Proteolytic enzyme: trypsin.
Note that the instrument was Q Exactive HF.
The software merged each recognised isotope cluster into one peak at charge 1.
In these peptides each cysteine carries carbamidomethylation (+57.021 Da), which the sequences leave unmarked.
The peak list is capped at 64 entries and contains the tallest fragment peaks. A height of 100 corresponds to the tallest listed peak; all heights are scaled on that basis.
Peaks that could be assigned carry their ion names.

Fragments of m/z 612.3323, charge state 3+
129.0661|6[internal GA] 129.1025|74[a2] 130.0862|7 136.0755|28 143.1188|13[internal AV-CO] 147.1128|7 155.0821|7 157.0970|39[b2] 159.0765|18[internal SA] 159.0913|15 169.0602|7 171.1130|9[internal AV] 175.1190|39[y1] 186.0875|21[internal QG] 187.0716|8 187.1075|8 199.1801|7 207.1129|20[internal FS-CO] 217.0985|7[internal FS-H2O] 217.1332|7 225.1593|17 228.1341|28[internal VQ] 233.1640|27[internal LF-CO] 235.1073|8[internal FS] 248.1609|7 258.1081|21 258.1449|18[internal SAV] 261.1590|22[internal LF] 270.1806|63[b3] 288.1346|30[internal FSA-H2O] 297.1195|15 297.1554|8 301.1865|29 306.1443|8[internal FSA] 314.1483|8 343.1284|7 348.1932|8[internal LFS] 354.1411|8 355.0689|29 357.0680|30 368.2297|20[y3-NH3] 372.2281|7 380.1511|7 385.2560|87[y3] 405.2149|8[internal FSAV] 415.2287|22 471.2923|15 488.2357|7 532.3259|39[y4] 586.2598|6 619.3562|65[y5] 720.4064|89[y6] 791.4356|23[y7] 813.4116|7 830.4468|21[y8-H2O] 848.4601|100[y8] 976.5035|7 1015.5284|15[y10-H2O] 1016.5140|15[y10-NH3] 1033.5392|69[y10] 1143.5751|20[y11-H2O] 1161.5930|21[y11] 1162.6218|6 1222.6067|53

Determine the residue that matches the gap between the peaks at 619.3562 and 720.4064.
Measured gap 101.0502 versus residue mass 101.0477: a match to threonine (T).

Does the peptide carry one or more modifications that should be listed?
No, nothing to report.

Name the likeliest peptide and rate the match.
GVLFSAVQGQGATSFPLR (near certain)

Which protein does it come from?
3'(2'),5'-bisphosphate nucleotidase (VDGE_10071, A0A444RLY2), residues 770 to 787 (not unique: other genes encoding it, 1).

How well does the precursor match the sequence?
Calculated m/z 612.3319 implies an error of +0.7 ppm.